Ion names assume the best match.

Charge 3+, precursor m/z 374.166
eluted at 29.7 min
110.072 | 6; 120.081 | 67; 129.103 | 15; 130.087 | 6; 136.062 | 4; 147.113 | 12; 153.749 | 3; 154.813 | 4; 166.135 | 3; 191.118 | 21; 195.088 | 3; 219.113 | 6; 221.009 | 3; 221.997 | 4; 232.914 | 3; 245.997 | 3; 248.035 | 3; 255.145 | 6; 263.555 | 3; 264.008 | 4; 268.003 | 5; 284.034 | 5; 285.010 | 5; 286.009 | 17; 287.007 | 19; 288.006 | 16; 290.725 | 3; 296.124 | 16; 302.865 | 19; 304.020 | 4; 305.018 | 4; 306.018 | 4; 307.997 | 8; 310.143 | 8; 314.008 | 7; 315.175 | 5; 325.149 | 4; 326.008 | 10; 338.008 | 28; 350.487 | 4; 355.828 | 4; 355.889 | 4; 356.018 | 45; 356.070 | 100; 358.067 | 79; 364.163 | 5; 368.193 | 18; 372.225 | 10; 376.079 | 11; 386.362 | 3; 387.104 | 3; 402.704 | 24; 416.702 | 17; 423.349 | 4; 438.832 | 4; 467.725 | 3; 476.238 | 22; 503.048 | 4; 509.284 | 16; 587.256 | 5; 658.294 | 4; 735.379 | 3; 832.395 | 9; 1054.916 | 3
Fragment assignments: y1 (147.113) | y4 (372.225) | y5 (509.284) | y5²⁺ (255.145) | y7 (735.379) | y7²⁺ (368.193) | y9³⁺ (350.487) | b2 (219.113) | y1-H2O (129.103) | y1-NH3 (130.087) | y8-H3PO4²⁺ (402.704) | y9-H3PO4²⁺ (476.238) | a2 (191.118) | internal PEH (364.163) | imm. H (110.072) | imm. F (120.081)
Putative peptide: AFS[+79.9663]PEHGPAK - confident
Mods: phosphorylation on S3; Monoisotopic mass: 1119.4750 Da; Explained intensity: 31%; Order not shown by the fragments: P4-E5, G7-A9

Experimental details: The analysed material came from Homo sapiens. Sample conditions: material: brain tissue, entorhinal cortex; clinical group: Alzheimer's disease (Braak stage III-IV); extract: Fe(III)-IMAC phosphopeptide enrichment. The sample was digested using trypsin. How were the spectra acquired? On Q Exactive HF, using HCD.